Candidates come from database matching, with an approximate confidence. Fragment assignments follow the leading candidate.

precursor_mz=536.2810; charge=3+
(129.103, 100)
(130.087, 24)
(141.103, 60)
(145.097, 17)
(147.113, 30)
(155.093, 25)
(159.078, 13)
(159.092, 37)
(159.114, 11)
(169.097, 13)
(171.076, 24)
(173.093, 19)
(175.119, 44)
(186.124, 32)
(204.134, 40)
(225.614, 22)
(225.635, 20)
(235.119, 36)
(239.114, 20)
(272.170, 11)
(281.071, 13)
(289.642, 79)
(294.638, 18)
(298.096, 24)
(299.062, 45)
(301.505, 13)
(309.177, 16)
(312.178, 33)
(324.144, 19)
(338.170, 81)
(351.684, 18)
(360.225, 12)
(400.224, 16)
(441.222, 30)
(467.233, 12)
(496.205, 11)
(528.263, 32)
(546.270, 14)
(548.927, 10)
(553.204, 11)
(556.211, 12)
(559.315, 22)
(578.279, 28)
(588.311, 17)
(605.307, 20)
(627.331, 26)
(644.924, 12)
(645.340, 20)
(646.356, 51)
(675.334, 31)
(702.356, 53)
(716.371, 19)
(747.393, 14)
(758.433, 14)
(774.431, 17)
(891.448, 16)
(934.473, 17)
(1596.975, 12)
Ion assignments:
ion	m/z
y(1) +K	147.11
y(3) +NV	360.23
y(5) +AQ	559.32
y(6) +S	646.36
y(7) +T	747.39
y(9) +GS	891.45
b(1) +[+57.0215]-K	186.12
b(4) +LC[+57.0215]S	546.27
b(5) +V	645.34
b(6) +A	716.37
y(1)-H2O	129.10
y(1)-NH3	130.09
y(14)-H2O++	702.36
b(2)-H2O++	141.10
b(3)-H2O	441.22
b(4)-H2O	528.26
b(5)-H2O	627.33
Ranked matches: {"[+57.0215]-KLC[+57.0215]SVAGSTSAQNVK": "55%", "K[+57.0215]LC[+57.0215]SVAGSTSAQNVK": "35%"}
The site of the modification is ambiguous.
Measured neutral mass: 1605.821 Da

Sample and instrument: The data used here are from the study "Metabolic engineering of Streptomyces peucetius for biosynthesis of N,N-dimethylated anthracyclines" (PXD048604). This sample is of Streptomyces peucetius subsp. caesius origin. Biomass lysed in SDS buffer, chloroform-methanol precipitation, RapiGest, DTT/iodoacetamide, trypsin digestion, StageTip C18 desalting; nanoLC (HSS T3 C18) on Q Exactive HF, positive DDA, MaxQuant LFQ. Proteolysis was carried out with trypsin. Spectra were acquired by HCD fragmentation; the instrument was Q Exactive HF.